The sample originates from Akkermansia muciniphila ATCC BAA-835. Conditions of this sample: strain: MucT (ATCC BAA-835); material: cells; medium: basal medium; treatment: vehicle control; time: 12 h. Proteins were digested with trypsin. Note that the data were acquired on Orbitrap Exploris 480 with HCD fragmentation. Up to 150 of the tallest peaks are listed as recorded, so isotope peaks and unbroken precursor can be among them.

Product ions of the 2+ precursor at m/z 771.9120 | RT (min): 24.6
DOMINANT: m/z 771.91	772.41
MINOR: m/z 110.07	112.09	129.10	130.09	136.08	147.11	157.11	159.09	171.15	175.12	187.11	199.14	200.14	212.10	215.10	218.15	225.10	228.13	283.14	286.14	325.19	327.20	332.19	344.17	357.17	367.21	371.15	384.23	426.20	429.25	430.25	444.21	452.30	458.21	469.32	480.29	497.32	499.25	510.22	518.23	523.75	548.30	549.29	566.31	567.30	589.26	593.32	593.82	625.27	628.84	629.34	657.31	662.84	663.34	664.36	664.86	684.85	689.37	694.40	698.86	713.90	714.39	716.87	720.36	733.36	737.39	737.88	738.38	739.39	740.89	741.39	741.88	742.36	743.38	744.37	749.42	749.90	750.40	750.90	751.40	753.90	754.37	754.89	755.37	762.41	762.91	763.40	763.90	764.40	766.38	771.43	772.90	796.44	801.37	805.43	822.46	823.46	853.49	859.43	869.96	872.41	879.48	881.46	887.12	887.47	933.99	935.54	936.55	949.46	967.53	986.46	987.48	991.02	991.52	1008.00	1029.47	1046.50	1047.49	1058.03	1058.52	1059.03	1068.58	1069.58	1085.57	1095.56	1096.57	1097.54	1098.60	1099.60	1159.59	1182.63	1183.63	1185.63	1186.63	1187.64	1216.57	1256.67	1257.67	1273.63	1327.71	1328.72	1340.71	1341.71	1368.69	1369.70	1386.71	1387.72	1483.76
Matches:
1. RLNIPGTTGGTNWR 99%
PTMs: none | Elemental formula: C66H107N23O20 | Calculated mass: 1541.8063 Da | Mass error: +2.1 ppm | Explained intensity: 79% | Backbone bonds with an ion: 10 of 13 | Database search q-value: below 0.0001 | Protein: 4-alpha-glucanotransferase (Amuc_1621, B2ULZ7) | Organism: Akkermansia muciniphila | Stretches of unproven order: G6-T8
Assignments: 112.09 is R-NH3 immonium | 157.11 is y1-H2O | 159.09 is W immonium | 175.12 is y1 | 325.19 is int(NIP) | 344.17 is y2-NH3 | 357.17 is int(PGTT) | 367.21 is b3-NH3 | 384.23 is b3 | 458.21 is y3-NH3 | 469.32 is a4 | 480.29 is b4-NH3 | 497.32 is b4 | 523.75 is y10^2 | 684.85 is b13^2 | 762.91 is precursor-H2O^2 | 763.40 is precursor-NH3^2 | 763.90 is precursor-NH3^2 13C | 764.40 is precursor-NH3^2 13C2 | 771.91 is precursor^2 | 772.41 is precursor^2 13C | 772.90 is precursor^2 13C2 | 853.49 is b8 | 949.46 is y9 | 967.53 is b10 | 1029.47 is y10-NH3 | 1046.50 is y10 | 1068.58 is b11 | 1069.58 is b11 13C | 1159.59 is y11 | 1182.63 is b12 | 1183.63 is b12 13C | 1273.63 is y12 | 1340.71 is a13 | 1341.71 is a13 13C | 1368.69 is b13 | 1369.70 is b13 13C | 1386.71 is y13 | 1387.72 is y13 13C